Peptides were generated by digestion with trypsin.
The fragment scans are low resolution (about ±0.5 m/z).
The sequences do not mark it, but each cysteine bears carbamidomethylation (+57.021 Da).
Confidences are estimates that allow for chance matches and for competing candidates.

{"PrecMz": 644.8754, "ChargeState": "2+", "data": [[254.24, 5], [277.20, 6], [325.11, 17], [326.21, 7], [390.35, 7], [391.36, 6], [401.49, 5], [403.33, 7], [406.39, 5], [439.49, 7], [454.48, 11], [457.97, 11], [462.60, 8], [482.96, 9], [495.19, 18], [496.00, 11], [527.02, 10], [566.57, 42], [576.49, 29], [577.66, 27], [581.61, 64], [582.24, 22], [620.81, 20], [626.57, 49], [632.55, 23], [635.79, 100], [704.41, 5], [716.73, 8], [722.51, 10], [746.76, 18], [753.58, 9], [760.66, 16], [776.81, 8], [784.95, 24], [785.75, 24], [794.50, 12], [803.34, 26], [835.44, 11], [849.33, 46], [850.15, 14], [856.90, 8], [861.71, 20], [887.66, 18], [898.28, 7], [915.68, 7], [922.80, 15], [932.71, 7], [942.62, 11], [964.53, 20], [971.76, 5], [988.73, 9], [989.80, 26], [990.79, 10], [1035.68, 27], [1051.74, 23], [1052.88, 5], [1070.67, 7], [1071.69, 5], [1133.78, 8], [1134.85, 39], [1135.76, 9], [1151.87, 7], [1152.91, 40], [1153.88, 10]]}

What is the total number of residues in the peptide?
It contains 11 residues.

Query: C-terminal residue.
The residue is lysine (K).

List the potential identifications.
- K[Label:13C(6)15N(2)]TEQNILEAVK[Label:13C(6)15N(2)] (99%)

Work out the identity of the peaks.
254.24: y2, 325.11: y3, 454.48: y4, 794.50: y7, 922.80: y8, 1051.74: y9, 1152.91: y10, 495.19: b4, 722.51: b6, 835.44: b7, 964.53: b8, 1035.68: b9, 1134.85: b10, 704.41: b6-H2O, 635.79: prec-H2O²⁺, 1052.88: y9 M+1, 1135.76: b10 M+1, 1153.88: y10 M+1

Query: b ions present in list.
b4, b6, b7, b8, b9 and b10.

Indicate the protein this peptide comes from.
DNA polymerase beta (rpoD, A0A0H3KFV8), residues 134 to 144.